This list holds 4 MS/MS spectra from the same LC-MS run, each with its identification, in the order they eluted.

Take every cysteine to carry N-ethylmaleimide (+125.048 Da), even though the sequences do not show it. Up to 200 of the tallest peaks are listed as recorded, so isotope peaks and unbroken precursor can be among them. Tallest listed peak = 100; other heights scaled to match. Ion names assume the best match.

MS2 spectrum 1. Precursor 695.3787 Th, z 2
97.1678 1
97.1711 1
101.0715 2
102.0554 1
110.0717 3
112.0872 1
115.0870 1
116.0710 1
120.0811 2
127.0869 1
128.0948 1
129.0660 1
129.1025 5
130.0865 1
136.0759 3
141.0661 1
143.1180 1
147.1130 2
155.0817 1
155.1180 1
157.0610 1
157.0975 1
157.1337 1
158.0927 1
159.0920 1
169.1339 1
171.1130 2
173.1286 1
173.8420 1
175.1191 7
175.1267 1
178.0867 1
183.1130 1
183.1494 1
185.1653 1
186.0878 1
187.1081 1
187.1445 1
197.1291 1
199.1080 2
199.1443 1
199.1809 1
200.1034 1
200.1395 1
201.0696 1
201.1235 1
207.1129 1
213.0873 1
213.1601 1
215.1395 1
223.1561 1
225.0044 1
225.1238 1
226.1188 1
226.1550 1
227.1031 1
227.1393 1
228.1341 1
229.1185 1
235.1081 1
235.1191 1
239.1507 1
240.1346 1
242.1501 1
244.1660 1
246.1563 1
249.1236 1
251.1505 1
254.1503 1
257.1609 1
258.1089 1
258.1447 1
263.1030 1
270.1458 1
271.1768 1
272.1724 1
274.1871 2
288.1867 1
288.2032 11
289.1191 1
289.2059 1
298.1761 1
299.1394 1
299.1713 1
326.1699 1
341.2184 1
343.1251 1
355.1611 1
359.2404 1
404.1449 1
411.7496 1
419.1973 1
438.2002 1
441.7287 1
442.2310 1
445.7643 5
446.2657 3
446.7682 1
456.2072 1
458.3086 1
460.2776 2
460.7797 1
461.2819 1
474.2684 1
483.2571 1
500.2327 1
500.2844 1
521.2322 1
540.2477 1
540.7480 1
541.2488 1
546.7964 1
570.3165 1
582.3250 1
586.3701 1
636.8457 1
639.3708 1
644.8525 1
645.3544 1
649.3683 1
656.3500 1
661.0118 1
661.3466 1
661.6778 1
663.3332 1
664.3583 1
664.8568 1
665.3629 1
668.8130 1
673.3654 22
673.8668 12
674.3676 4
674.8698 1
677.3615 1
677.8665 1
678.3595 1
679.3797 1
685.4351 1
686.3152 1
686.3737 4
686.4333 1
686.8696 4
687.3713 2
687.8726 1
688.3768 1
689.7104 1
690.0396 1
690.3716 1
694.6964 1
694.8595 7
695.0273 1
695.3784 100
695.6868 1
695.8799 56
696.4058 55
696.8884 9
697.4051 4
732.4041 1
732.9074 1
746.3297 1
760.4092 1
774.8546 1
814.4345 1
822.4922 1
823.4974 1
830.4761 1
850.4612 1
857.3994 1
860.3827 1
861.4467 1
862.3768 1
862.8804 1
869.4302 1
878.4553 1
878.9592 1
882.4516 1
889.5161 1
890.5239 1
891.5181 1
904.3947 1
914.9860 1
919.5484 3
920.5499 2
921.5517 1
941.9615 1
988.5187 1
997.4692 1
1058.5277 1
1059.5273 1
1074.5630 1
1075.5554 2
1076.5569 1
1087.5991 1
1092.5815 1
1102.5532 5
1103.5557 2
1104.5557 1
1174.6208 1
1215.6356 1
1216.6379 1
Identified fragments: immonium E at 102.0554; immonium R-NH3 at 112.0872; immonium F at 120.0811; y1-NH3 at 158.0927; a2 at 171.1130; y1 at 175.1191; b2 at 199.1080; y2-NH3 at 271.1768; y2 at 288.2032; y2 13C at 289.2059; b3 at 298.1761; y7++ at 445.7643; y7++ 13C at 446.2657; y7++ 13C2 at 446.7682; y4 at 474.2684; b5 at 500.2327; y9++ at 546.7964; y11++ at 644.8525; y11++ 13C at 645.3544; p-H2O++ at 686.3737; p-NH3++ at 686.8696; p-NH3++ 13C at 687.3713; p-NH3++ 13C2 at 687.8726; p-NH3++ 13C3 at 688.3768; p++ at 695.3784; p++ 13C at 695.8799; y6-NH3 at 760.4092; y7 at 890.5239; y8-NH3 at 988.5187; y9-H2O at 1074.5630; y9-NH3 at 1075.5554; y9-NH3 13C at 1076.5569; y9 at 1092.5815; b10 at 1102.5532; b10 13C at 1103.5557; b10 13C2 at 1104.5557; y10-NH3 at 1174.6208; b11 at 1215.6356; b11 13C at 1216.6379
Proposed peptide: TPVSDIFRGELR
Match confidence: near certain, 99%
Not ruled out: none
Calculated mass: 1388.7412 Da | Precursor error: +1.2 ppm | Explained intensity: 50% | Protein match: ubiquitinyl hydrolase 1 (Usp10, Q9W0L7) | Protein positions: 1292-1303

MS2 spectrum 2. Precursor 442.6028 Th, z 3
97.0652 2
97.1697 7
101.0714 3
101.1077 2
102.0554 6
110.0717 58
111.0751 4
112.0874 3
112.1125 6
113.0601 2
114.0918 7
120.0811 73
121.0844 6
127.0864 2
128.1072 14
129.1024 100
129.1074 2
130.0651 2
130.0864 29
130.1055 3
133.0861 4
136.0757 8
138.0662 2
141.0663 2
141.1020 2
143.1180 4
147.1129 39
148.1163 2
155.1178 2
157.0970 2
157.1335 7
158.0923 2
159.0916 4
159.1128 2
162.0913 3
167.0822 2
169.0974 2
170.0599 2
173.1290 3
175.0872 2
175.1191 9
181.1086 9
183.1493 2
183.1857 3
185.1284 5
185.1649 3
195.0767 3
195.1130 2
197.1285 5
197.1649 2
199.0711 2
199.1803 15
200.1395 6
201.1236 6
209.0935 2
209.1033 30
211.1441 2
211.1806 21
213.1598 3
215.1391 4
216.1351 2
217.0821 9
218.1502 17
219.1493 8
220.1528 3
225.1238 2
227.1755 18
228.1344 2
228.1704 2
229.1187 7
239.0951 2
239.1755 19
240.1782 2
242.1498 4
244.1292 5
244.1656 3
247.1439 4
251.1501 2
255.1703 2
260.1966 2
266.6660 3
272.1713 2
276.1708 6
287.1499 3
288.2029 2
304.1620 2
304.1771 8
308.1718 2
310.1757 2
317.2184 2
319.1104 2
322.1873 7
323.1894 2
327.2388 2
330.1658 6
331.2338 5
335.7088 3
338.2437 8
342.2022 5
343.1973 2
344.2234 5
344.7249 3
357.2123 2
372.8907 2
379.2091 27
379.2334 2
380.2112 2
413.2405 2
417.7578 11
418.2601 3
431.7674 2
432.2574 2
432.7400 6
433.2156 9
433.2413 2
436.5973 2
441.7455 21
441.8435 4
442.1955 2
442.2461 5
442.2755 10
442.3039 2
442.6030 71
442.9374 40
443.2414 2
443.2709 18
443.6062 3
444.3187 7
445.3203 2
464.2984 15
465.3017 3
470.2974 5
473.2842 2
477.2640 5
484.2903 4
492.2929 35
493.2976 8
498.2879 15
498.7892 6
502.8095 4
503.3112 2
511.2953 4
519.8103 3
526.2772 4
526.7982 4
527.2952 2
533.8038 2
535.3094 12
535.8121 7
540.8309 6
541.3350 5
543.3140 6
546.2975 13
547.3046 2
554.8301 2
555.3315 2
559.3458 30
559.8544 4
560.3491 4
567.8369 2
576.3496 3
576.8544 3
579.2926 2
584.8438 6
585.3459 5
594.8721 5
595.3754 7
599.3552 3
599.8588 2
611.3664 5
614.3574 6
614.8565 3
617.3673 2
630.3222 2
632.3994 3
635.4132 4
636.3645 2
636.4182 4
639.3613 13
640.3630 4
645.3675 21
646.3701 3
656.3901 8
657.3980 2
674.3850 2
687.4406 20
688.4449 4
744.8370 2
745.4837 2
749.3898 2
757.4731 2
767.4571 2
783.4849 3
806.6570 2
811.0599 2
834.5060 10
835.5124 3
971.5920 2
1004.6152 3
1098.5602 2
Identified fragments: immonium K at 101.1077; immonium H at 110.0717; immonium H 13C at 111.0751; immonium F at 120.0811; immonium F 13C at 121.0844; y1-H2O at 129.1024; y1-NH3 at 130.0864; y1 at 147.1129; y1 13C at 148.1163; internal AL-CO at 157.1335; a2 at 181.1086; internal AL at 185.1284; internal LL-CO at 199.1803; y2-H2O at 200.1395; y2-NH3 at 201.1236; b2 at 209.1033; internal KD-CO at 216.1351; y2 at 218.1502; internal LL at 227.1755; internal DL at 229.1187; internal ALG at 242.1498; internal KD at 244.1292; internal FK at 276.1708; b3-H2O at 304.1771; b3 at 322.1873; b3 13C at 323.1894; y3 at 331.2338; y6-NH3++ at 335.7088; internal DLL at 342.2022; y6++ at 344.2234; y6++ 13C at 344.7249; internal KDL at 357.2123; b4 at 379.2091; b4 13C at 380.2112; internal DLLA at 413.2405; y7++ at 417.7578; y7++ 13C at 418.2601; b8-H2O++ at 432.7400; b8-H2O++ 13C at 433.2413; p-H2O+++ at 436.5973; p+++ at 442.6030; p+++ 13C at 442.9374; p+++ 13C2 at 443.2709; p+++ 13C3 at 443.6062; y4 at 444.3187; y4 13C at 445.3203; a5 at 464.2984; a5 13C at 465.3017; internal KDLL at 470.2974; b5 at 492.2929; b5 13C at 493.2976; b9++ at 498.2879; b9++ 13C at 498.7892; y9++ at 502.8095; y9++ 13C at 503.3112; b10++ at 554.8301; b10++ 13C at 555.3315; y5 at 559.3458; y5 13C at 560.3491; y11++ at 594.8721; y11++ 13C at 595.3754; a6 at 611.3664; b6 at 639.3613; b6 13C at 640.3630; y6 at 687.4406; y6 13C at 688.4449; b7 at 767.4571; y7 at 834.5060; y7 13C at 835.5124; y9 at 1004.6152
Proposed peptide: HALGIFKDLLAK
Match confidence: near certain, 99%
Not ruled out: none
Calculated mass: 1324.7867 Da | Precursor error: -0.1 ppm | Explained intensity: 63% | Protein match: Zizimin, isoform K (Ziz, M9PCG3) | Protein positions: 1294-1305

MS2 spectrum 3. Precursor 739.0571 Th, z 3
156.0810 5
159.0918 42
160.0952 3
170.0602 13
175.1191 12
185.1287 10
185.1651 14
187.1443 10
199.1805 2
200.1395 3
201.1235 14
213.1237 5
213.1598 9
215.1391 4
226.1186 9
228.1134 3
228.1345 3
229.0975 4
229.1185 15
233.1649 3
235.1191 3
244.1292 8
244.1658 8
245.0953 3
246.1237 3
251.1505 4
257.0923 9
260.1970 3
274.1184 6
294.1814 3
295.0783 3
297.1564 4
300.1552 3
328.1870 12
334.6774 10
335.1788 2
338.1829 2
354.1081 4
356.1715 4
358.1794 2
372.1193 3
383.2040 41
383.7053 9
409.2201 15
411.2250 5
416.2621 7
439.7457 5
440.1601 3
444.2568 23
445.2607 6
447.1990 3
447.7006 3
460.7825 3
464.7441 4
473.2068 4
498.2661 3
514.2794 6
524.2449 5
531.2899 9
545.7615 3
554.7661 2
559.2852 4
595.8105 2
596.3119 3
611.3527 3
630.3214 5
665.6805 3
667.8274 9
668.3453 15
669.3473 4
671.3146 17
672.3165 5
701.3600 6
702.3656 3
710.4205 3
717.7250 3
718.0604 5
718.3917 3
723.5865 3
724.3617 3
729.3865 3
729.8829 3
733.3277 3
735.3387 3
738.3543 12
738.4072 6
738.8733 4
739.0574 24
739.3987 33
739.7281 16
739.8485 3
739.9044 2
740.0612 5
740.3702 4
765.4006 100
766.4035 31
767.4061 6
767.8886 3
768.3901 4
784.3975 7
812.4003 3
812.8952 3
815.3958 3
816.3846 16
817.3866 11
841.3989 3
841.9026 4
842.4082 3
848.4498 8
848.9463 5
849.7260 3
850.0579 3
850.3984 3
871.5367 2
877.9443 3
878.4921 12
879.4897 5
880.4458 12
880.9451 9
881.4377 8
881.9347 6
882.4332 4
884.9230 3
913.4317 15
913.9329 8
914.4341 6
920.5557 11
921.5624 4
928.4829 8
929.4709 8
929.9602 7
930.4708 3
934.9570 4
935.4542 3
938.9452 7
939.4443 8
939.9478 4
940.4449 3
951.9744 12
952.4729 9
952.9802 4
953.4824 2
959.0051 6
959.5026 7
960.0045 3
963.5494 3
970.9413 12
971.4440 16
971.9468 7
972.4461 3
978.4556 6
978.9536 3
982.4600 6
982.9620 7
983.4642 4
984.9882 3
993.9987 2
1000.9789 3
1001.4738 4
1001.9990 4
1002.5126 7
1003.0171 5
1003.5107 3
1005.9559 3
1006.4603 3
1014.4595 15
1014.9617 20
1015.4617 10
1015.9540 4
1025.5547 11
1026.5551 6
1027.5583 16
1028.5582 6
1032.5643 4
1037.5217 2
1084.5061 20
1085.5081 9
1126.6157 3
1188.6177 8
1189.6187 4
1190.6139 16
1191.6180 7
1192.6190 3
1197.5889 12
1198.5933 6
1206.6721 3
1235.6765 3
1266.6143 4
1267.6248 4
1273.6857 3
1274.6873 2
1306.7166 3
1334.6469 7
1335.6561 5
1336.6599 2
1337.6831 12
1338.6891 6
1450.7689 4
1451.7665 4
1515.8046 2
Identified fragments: y1 at 175.1191; a2 at 185.1651; b2 at 213.1598; b3 at 328.1870; y5++ at 334.6774; y5++ 13C at 335.1788; internal PM[+15.9949]L at 358.1794; y6++ at 383.2040; y6++ 13C at 383.7053; y3 at 416.2621; y7++ at 439.7457; b8++ at 464.7441; internal PM[+15.9949]LD at 473.2068; b9++ at 514.2794; y4 at 531.2899; b10++ at 595.8105; b10++ 13C at 596.3119; y5 at 668.3453; y5 13C at 669.3473; p-CH4SO+++ at 717.7250; p-CH4SO+++ 13C at 718.0604; p-CH4SO+++ 13C2 at 718.3917; internal PM[+15.9949]LDVY at 735.3387; p+++ at 739.0574; p+++ 13C at 739.3987; p+++ 13C2 at 739.7281; p+++ 13C3 at 740.0612; y6 at 765.4006; y6 13C at 766.4035; y6 13C2 at 767.4061; y14-CH4SO++ at 848.4498; y14-CH4SO++ 13C at 848.9463; y7 at 878.4921; y7 13C at 879.4897; y14++ at 880.4458; y14++ 13C at 880.9451; b8 at 928.4829; b9-CH4SO at 963.5494; y16++ at 1001.9990; y8 at 1025.5547; y8 13C at 1026.5551; b9 at 1027.5583; b9 13C at 1028.5582; b10-CH4SO at 1126.6157; y9 at 1188.6177; y9 13C at 1189.6187; b10 at 1190.6139; b10 13C at 1191.6180; b10 13C2 at 1192.6190; b11-CH4SO at 1273.6857; b11-CH4SO 13C at 1274.6873; b11 at 1337.6831; b11 13C at 1338.6891; b12 at 1450.7689; b12 13C at 1451.7665; y12 at 1515.8046
Proposed peptide: VLDKPM[+15.9949]LDVYFLPHDLQR
Match confidence: near certain, 99%
Not ruled out: none
Calculated mass: 2214.1507 Da | Precursor error: -0.6 ppm | Explained intensity: 40% | Protein match: RNA cytidine acetyltransferase (l(1)G0020, Q9W3C1) | Protein positions: 778-795

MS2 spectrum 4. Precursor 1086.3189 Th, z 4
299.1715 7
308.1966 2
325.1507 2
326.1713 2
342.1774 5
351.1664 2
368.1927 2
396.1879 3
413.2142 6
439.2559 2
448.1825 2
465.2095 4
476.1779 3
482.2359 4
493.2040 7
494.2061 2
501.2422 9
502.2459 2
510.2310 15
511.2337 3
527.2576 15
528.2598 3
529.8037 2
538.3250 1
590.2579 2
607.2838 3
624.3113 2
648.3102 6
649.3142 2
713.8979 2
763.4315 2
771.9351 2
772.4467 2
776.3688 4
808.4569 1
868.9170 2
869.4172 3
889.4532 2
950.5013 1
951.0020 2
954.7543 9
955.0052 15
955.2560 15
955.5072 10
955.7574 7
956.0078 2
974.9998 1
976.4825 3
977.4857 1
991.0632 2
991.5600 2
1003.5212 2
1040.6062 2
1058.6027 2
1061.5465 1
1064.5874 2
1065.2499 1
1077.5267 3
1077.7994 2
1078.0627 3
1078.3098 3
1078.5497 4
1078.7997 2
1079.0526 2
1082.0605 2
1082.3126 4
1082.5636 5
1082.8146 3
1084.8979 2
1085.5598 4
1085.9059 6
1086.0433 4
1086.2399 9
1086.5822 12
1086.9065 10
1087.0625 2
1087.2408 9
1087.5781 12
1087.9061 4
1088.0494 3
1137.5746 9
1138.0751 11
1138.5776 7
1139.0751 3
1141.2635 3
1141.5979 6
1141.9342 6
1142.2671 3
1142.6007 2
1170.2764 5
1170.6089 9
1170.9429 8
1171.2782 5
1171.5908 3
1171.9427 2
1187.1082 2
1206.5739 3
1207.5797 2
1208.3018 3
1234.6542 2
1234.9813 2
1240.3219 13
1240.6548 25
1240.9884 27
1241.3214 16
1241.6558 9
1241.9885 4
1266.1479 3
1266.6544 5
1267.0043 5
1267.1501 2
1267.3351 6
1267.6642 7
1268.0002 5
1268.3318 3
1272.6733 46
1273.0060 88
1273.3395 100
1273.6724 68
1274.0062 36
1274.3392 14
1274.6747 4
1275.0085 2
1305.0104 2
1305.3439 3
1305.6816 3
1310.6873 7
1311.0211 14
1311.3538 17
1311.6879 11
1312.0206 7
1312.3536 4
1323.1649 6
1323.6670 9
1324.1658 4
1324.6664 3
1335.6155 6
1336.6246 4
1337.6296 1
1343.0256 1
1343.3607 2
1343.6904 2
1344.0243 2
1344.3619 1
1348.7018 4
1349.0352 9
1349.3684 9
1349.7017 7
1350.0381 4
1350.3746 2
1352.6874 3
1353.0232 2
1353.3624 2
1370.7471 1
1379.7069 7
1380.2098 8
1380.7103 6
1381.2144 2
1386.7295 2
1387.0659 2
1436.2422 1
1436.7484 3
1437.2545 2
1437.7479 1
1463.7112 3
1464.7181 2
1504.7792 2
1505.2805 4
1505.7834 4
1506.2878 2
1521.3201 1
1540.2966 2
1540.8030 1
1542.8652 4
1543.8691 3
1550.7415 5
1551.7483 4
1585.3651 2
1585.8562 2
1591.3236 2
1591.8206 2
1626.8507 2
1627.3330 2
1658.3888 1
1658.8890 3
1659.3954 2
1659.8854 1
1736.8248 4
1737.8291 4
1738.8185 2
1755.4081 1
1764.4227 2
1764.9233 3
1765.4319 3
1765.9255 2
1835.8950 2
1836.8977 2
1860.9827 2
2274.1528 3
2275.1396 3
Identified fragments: b3 at 299.1715; internal PPI at 308.1966; internal PVE at 326.1713; internal NLN at 342.1774; b4-NH3 at 396.1879; b4 at 413.2142; internal PVEI at 439.2559; y4 at 501.2422; y4 13C at 502.2459; b5-NH3 at 510.2310; b5-NH3 13C at 511.2337; b5 at 527.2576; b5 13C at 528.2598; internal PVEIV at 538.3250; b6-NH3 at 607.2838; b6 at 624.3113; y5 at 648.3102; y5 13C at 649.3142; y6 at 776.3688; y14++ at 868.9170; y14++ 13C at 869.4172; y7 at 889.4532; y16++ at 974.9998; y8 at 976.4825; y8 13C at 977.4857; y26+++ at 1003.5212; y9 at 1077.5267; p-NH3++++ at 1082.0605; p-NH3++++ 13C at 1082.3126; p-NH3++++ 13C2 at 1082.5636; p-NH3++++ 13C3 at 1082.8146; y19++ at 1137.5746; y19++ 13C at 1138.0751; y19++ 13C2 at 1138.5776; y19++ 13C3 at 1139.0751; y31+++ at 1141.2635; y31+++ 13C at 1141.5979; y31+++ 13C2 at 1141.9342; y31+++ 13C3 at 1142.2671; y32+++ at 1170.2764; y32+++ 13C at 1170.6089; y32+++ 13C2 at 1170.9429; y32+++ 13C3 at 1171.2782; y20++ at 1187.1082; y10 at 1206.5739; y10 13C at 1207.5797; y34+++ at 1240.3219; y34+++ 13C at 1240.6548; y34+++ 13C2 at 1240.9884; y34+++ 13C3 at 1241.3214; y22++ at 1266.1479; y22++ 13C at 1266.6544; y22++ 13C2 at 1267.1501; y35+++ at 1272.6733; y35+++ 13C at 1273.0060; y35+++ 13C2 at 1273.3395; y35+++ 13C3 at 1273.6724; y36+++ at 1310.6873; y36+++ 13C at 1311.0211; y36+++ 13C2 at 1311.3538; y36+++ 13C3 at 1311.6879; y23++ at 1323.1649; y23++ 13C at 1323.6670; y23++ 13C2 at 1324.1658; y23++ 13C3 at 1324.6664; y11 at 1335.6155; y11 13C at 1336.6246; y11 13C2 at 1337.6296; y37+++ at 1348.7018; y37+++ 13C at 1349.0352; y37+++ 13C2 at 1349.3684; y37+++ 13C3 at 1349.7017; y24++ at 1379.7069; y24++ 13C at 1380.2098; y24++ 13C2 at 1380.7103; y24++ 13C3 at 1381.2144; y25++ at 1436.2422; y25++ 13C at 1436.7484; y25++ 13C2 at 1437.2545; y25++ 13C3 at 1437.7479; y12 at 1463.7112; y12 13C at 1464.7181; y26++ at 1504.7792; y26++ 13C at 1505.2805; y26++ 13C2 at 1505.7834; y26++ 13C3 at 1506.2878; y27++ at 1540.2966; y27++ 13C at 1540.8030; y13 at 1550.7415; y13 13C at 1551.7483; y14 at 1736.8248; y14 13C at 1737.8291; y14 13C2 at 1738.8185; y15 at 1835.8950; y15 13C at 1836.8977; y19 at 2274.1528; y19 13C at 2275.1396
Proposed peptide: ANLNNPPISGLATAHLINGTVPVEIVWSKEETSLQFPDNR
Match confidence: near certain, 99%
Not ruled out: none
Calculated mass: 4341.2393 Da | Precursor error: +1.6 ppm | Explained intensity: 66% | Protein match: Bifunctional glutamate/proline--tRNA ligase (GluProRS, P28668) | Protein positions: 7-46

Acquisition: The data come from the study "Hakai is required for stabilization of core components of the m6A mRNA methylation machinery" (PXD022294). This one is from Drosophila melanogaster. The sample: strain: S2R+; material: cells; genotype: control knockdown (lacZ dsRNA). Proteolytic enzyme: trypsin. These are HCD spectra acquired on Q Exactive Plus.